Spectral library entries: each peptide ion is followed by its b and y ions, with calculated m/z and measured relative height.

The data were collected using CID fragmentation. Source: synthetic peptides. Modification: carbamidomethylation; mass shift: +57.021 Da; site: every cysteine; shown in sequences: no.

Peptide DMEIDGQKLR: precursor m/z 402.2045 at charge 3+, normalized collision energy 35
175.119 | 132 (y1) / 208.653 | 3 (y3^2) / 247.075 | 134 (b2) / 288.203 | 31 (y2) / 301.193 | 60 (y5^2) /
376.117 | 62 (b3) / 415.248 | 346 (y7^2) / 416.298 | 37 (y3) / 459.205 | 20 (b8^2) / 479.769 | 999 (y8^2) /
489.201 | 20 (b4) / 544.357 | 22 (y4) / 545.290 | 32 (y9^2) / 601.378 | 8 (y5) / 604.228 | 7 (b5) /
661.250 | 2 (b6) / 716.405 | 5 (y6) / 789.308 | 1 (b7) / 829.489 | 1 (y7) / 917.403 | 1 (b8) /
958.532 | 1 (y8)

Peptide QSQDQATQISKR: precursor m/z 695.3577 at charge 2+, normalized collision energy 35
216.098 | 60 (b2) / 303.214 | 53 (y2) / 344.156 | 66 (b3) / 390.246 | 668 (y3) / 459.183 | 245 (b4) /
466.270 | 418 (y8^2) / 503.330 | 421 (y4) / 523.783 | 116 (y9^2) / 587.812 | 511 (y10^2) / 608.302 | 91 (b11^2) /
631.328 | 960 (y11^2) / 631.389 | 960 (y5) / 658.279 | 516 (b6) / 732.436 | 694 (y6) / 759.327 | 109 (b7) /
803.473 | 446 (y7) / 887.385 | 109 (b8) / 931.532 | 999 (y8) / 1000.469 | 67 (b9) / 1046.559 | 263 (y9) /
1087.501 | 16 (b10) / 1174.617 | 78 (y10) / 1215.596 | 76 (b11) / 1261.650 | 32 (y11)

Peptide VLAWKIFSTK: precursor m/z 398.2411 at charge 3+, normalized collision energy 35
147.113 | 2 (y1) / 168.100 | 1 (y3^2) / 213.160 | 131 (b2) / 241.634 | 3 (y4^2) / 248.160 | 1 (y2) /
284.197 | 12 (b3) / 298.176 | 12 (y5^2) / 299.689 | 6 (b5^2) / 335.193 | 10 (y3) / 356.231 | 6 (b6^2) /
362.224 | 8 (y6^2) / 429.765 | 3 (b7^2) / 455.263 | 42 (y7^2) / 470.276 | 4 (b4) / 473.281 | 5 (b8^2) /
482.261 | 19 (y4) / 490.782 | 999 (y8^2) / 523.805 | 4 (b9^2) / 547.324 | 222 (y9^2) / 595.345 | 12 (y5) /
598.371 | 4 (b5) / 711.455 | 2 (b6) / 723.440 | 10 (y6) / 858.524 | 1 (b7) / 909.519 | 1 (y7) /
945.556 | 1 (b8)

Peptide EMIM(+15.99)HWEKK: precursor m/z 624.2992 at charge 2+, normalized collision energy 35
261.090 | 151 (b2) / 275.208 | 580 (y2) / 364.198 | 47 (y5^2) / 374.174 | 57 (b3) / 404.250 | 133 (y3) /
422.678 | 2 (b6^2) / 437.716 | 111 (y6^2) / 487.199 | 32 (b7^2) / 494.258 | 433 (y7^2) / 521.210 | 51 (b4) /
551.246 | 238 (b8^2) / 559.778 | 775 (y8^2) / 590.330 | 454 (y4) / 658.269 | 167 (b5) / 727.389 | 449 (y5) /
844.348 | 224 (b6) / 874.424 | 352 (y6) / 973.391 | 999 (b7) / 987.508 | 207 (y7) / 1101.486 | 536 (b8) /
1118.549 | 26 (y8)

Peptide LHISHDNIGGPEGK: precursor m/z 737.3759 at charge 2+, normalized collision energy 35
251.150 | 469 (b2) / 329.182 | 11 (y7^2) / 333.177 | 17 (y3) / 364.234 | 499 (b3) / 386.203 | 12 (y8^2) /
409.201 | 6 (b7^2) / 430.230 | 91 (y4) / 451.266 | 60 (b4) / 465.743 | 13 (b8^2) / 487.251 | 135 (y5) /
494.254 | 36 (b9^2) / 512.246 | 109 (y10^2) / 522.765 | 53 (b10^2) / 544.273 | 397 (y6) / 555.762 | 50 (y11^2) /
571.291 | 34 (b11^2) / 588.325 | 90 (b5) / 612.304 | 258 (y12^2) / 635.812 | 95 (b12^2) / 657.357 | 95 (y7) /
664.323 | 115 (b13^2) / 680.834 | 522 (y13^2) / 703.352 | 297 (b6) / 771.400 | 340 (y8) / 817.395 | 108 (b7) /
886.427 | 322 (y9) / 930.479 | 337 (b8) / 987.501 | 167 (b9) / 1023.485 | 354 (y10) / 1044.522 | 165 (b10) /
1110.517 | 999 (y11) / 1141.575 | 6 (b11) / 1223.601 | 663 (y12) / 1270.617 | 169 (b12) / 1327.639 | 35 (b13) /
1360.660 | 4 (y13)

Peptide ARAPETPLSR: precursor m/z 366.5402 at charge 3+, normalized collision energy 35
131.579 | 1 (y2^2) / 150.095 | 1 (b3^2) / 175.119 | 12 (y1) / 188.121 | 1 (y3^2) / 198.621 | 5 (b4^2) /
228.146 | 16 (b2) / 236.648 | 999 (y4^2) / 262.151 | 73 (y2) / 263.143 | 68 (b5^2) / 287.171 | 90 (y5^2) /
299.183 | 29 (b3) / 313.666 | 565 (b6^2) / 362.193 | 26 (b7^2) / 375.235 | 170 (y3) / 396.235 | 7 (b4) /
400.219 | 5 (y7^2) / 418.735 | 30 (b8^2) / 435.738 | 9 (y8^2) / 462.251 | 9 (b9^2) / 472.288 | 507 (y4) /
513.788 | 1 (y9^2) / 525.278 | 102 (b5) / 573.336 | 28 (y5) / 626.326 | 352 (b6) / 702.378 | 1 (y6)

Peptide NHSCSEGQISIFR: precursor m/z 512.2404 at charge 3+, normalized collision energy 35
170.074 | 1 (b3^2) / 175.119 | 82 (y1) / 218.139 | 3 (y3^2) / 250.090 | 5 (b4^2) / 252.109 | 60 (b2) /
261.655 | 27 (y4^2) / 293.606 | 21 (b5^2) / 318.197 | 169 (y5^2) / 322.187 | 172 (y2) / 339.141 | 39 (b3) /
358.127 | 32 (b6^2) / 382.227 | 74 (y6^2) / 386.638 | 48 (b7^2) / 410.737 | 104 (y7^2) / 435.271 | 286 (y3) /
450.667 | 465 (b8^2) / 507.209 | 17 (b9^2) / 518.775 | 6 (y9^2) / 522.303 | 999 (y4) / 550.725 | 346 (b10^2) /
586.204 | 35 (b5) / 598.790 | 196 (y10^2) / 607.267 | 102 (b11^2) / 635.388 | 335 (y5) / 642.306 | 37 (y11^2) /
680.801 | 83 (b12^2) / 710.836 | 43 (y12^2) / 715.246 | 127 (b6) / 763.446 | 31 (y6) / 772.268 | 41 (b7) /
820.468 | 39 (y7) / 900.326 | 321 (b8) / 949.510 | 3 (y8) / 1013.411 | 14 (b9) / 1100.443 | 1 (b10) /
1213.527 | 3 (b11)

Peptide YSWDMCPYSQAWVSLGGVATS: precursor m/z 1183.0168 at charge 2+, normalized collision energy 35
377.203 | 7 (y4) / 437.182 | 13 (b3) / 491.246 | 63 (y6) / 552.209 | 40 (b4) / 604.330 | 77 (y7) /
683.249 | 27 (b5) / 691.362 | 629 (y8) / 790.430 | 232 (y9) / 843.280 | 226 (b6) / 940.333 | 14 (b7) /
976.510 | 344 (y10) / 1047.547 | 198 (y11) / 1103.396 | 218 (b8) / 1190.428 | 37 (b9) / 1262.638 | 161 (y13) /
1318.487 | 180 (b10) / 1389.524 | 265 (b11) / 1522.754 | 454 (y15) / 1575.603 | 320 (b12) / 1674.672 | 999 (b13) /
1682.784 | 51 (y16) / 1761.704 | 41 (b14) / 1813.825 | 24 (y17) / 1874.788 | 231 (b15) / 1928.852 | 28 (y18) /
1931.809 | 40 (b16) / 1988.831 | 17 (b17)

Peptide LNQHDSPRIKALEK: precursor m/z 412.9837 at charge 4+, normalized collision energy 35
147.113 | 67 (y1) / 195.123 | 12 (y3^2) / 228.134 | 179 (b2) / 230.642 | 73 (y4^2) / 247.130 | 29 (b4^2) /
276.155 | 38 (y2) / 286.524 | 5 (y7^3) / 294.689 | 4 (y5^2) / 304.643 | 60 (b5^2) / 316.826 | 25 (b8^3) /
318.875 | 36 (y8^3) / 347.885 | 999 (y9^3) / 348.159 | 999 (b6^2) / 354.521 | 9 (b9^3) / 356.193 | 41 (b3) /
386.228 | 165 (y10^3) / 389.239 | 77 (y3) / 396.685 | 15 (b7^2) / 397.219 | 92 (b10^3) / 420.898 | 14 (b11^3) /
429.282 | 6 (y7^2) / 431.914 | 617 (y11^3) / 458.593 | 77 (b12^3) / 460.277 | 53 (y4) / 474.600 | 322 (y12^3) /
474.736 | 322 (b8^2) / 477.808 | 354 (y8^2) / 493.252 | 39 (b4) / 501.607 | 904 (b13^3) / 521.324 | 397 (y9^2) /
531.278 | 12 (b9^2) / 578.838 | 294 (y10^2) / 588.372 | 13 (y5) / 595.325 | 154 (b10^2) / 608.279 | 184 (b5) /
630.844 | 55 (b11^2) / 647.367 | 410 (y11^2) / 687.386 | 89 (b12^2) / 695.311 | 102 (b6) / 711.397 | 13 (y12^2) /
751.907 | 1 (b13^2) / 768.418 | 4 (y13^2) / 792.363 | 1 (b7) / 954.609 | 2 (y8) / 1041.641 | 2 (y9)